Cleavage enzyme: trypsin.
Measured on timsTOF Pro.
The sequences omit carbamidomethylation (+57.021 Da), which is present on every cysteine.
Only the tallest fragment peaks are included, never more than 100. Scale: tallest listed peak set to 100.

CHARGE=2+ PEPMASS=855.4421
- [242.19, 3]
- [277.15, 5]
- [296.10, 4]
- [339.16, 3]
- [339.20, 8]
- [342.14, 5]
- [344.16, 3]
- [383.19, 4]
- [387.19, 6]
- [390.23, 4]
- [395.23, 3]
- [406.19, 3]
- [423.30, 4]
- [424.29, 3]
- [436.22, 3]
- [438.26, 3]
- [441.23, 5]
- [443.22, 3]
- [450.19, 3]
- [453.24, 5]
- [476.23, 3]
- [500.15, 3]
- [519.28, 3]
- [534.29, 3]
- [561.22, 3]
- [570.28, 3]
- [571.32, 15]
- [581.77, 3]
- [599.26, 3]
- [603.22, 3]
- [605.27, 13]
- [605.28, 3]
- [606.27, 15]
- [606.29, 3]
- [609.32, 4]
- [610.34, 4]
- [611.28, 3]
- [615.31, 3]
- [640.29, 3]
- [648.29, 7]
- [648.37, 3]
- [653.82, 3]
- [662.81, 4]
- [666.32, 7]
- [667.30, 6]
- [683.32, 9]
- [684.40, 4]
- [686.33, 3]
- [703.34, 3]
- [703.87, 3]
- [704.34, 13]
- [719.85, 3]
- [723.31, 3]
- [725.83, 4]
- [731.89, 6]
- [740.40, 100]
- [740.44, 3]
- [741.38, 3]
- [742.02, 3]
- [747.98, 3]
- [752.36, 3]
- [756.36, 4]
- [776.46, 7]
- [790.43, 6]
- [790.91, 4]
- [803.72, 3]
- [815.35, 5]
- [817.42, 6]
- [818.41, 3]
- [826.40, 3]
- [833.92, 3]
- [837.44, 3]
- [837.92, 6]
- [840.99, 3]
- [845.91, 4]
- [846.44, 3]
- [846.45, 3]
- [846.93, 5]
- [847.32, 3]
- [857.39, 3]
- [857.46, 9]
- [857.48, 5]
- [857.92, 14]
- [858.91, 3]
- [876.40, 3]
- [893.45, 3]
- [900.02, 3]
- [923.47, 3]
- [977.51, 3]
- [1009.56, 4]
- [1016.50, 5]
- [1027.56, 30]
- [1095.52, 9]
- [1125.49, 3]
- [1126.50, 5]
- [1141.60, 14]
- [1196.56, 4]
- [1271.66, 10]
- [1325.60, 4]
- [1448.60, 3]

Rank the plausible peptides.
  ETPLQNPLLVEAEEK, 0.99

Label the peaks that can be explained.
740.40,y13++
1027.56,y9
571.32,y10++
1141.60,y10
704.34,y6
683.32,b6
339.20,PLQ internal
666.32,b6-NH3
817.42,y7
731.89,y13-NH3++
387.19,y3-H2O
441.23,b4
846.93,parent-NH3++
790.91,y14++
1009.56,y9-H2O
476.23,y4
846.45,parent-H2O++
686.33,y6-H2O
605.28,y5

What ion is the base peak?
That peak, m/z 740.40, is y13++: the last 13 residues (PLQNPLLVEAEEK), charge 2+.

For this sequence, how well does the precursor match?
The computed m/z is 855.4514; the error is therefore -10.9 ppm.